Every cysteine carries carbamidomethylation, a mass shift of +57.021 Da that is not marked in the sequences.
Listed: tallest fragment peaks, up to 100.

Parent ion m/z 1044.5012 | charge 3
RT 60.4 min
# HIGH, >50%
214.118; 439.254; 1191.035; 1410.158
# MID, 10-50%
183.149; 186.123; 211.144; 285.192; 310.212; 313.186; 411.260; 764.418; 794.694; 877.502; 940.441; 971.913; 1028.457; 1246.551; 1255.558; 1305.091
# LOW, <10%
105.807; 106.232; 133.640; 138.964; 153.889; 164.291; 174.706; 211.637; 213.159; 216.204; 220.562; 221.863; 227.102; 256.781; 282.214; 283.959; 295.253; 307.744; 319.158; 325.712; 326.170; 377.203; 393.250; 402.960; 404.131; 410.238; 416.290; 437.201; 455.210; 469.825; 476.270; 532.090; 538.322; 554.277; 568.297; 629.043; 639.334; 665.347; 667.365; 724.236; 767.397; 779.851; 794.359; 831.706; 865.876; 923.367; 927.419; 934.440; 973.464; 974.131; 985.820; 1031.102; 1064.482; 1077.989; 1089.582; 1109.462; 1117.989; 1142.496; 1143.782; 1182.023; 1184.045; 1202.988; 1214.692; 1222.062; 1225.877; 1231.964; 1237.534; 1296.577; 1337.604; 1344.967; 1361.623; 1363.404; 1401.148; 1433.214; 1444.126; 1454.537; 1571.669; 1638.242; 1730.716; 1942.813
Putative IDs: {"[Carbamyl]-GLVPIVEPEVIPDGDHDLEHCQYVTEK": "high"}
Molecular formula: C137H211N35O47S
Explained intensity: 80%
Protein match: Fructose-bisphosphate aldolase B (ALDOB, P05062)
Residues: 182-208
Protein's organism: Homo sapiens
Neutral mass: 3130.482 Da
Order not fixed by the main ion series: G1-L2, P8-E9, P12-D13, G14-D15, H16-E19, T25-K27
Interpreted peaks:
183.149: internal PI-CO
186.123: a2
211.144: internal PI
213.159: internal LV
214.118: b2
227.102: internal EP
285.192: a3
310.212: internal LVP
313.186: b3
326.170: internal VEP
377.203: y3
410.238: b4
439.254: internal PIVE
455.210: y7-H2O(2+)
476.270: y4
639.334: y5
665.347: internal PIVEPE
767.397: y6
779.851: y12(2+)
865.876: y14(2+)
927.419: y7
940.441: y24(3+)
971.913: y16(2+)
973.464: y25(3+)
1028.457: y17(2+)
1064.482: y8
1077.989: y18(2+)
1182.023: y20-H2O(2+)
1191.035: y20(2+)
1246.551: y21-H2O(2+)
1255.558: y21(2+)
1296.577: y22-NH3(2+)
1305.091: y22(2+)
1361.623: y23(2+)
1401.148: y24-H2O(2+)
1410.158: y24(2+)
1942.813: y16

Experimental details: The sample was taken from Homo sapiens. The sample: clinical group: histologically normal; time: adult; material: liver; extract: basic reversed-phase peptide fractionation; method: basic reversed-phase fractionation, LTQ Orbitrap Velos; fraction: 14. The experiment used HCD for fragmentation.